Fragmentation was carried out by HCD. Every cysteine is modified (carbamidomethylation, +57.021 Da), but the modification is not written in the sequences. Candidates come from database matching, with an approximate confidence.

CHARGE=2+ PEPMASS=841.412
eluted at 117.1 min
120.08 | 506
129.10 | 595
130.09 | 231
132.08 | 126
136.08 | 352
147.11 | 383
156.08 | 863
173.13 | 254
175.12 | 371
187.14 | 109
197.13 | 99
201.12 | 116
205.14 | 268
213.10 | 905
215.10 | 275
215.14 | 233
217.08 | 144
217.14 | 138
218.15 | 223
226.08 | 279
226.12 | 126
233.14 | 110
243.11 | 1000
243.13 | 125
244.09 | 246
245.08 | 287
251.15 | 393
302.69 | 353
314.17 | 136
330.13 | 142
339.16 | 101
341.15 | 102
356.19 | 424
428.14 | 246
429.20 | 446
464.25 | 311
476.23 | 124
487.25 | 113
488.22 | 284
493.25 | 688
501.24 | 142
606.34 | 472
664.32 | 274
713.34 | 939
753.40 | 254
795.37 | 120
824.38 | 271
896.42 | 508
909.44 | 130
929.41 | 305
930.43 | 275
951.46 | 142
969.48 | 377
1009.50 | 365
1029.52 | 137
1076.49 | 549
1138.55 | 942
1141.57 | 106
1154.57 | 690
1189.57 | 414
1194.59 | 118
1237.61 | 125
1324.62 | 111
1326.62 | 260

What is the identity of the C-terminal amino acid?
That is histidine (H).

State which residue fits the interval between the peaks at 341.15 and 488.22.
The difference is 147.07, which corresponds to phenylalanine (F), residue mass 147.07.

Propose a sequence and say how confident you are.
NQIHLFSEPQFQGH, high

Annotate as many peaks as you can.
156.08	y1
213.10	y2
341.15	y3
488.22	y4
713.34	y6
929.41	y8
1076.49	y9
1189.57	y10
1326.62	y11
243.11	b2
356.19	b3
493.25	b4
606.34	b5
753.40	b6
969.48	b8
1194.59	b10
824.38	y7-H2O
226.08	b2-NH3
339.16	b3-NH3
476.23	b4-NH3
951.46	b8-H2O
1324.62	b11-NH3
217.08	internal SE
226.12	internal PQ
251.15	internal IH
501.24	internal PQFQ
120.08	Imm-F

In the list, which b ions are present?
b2, b3, b4, b5, b6, b8 and b10.

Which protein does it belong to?
Beta/gamma crystallin domain-containing protein 1 (CRYBG1, Q9Y4K1), residues 1823 to 1836.

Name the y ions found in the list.
y1, y2, y3, y4, y6, y8, y9, y10 and y11.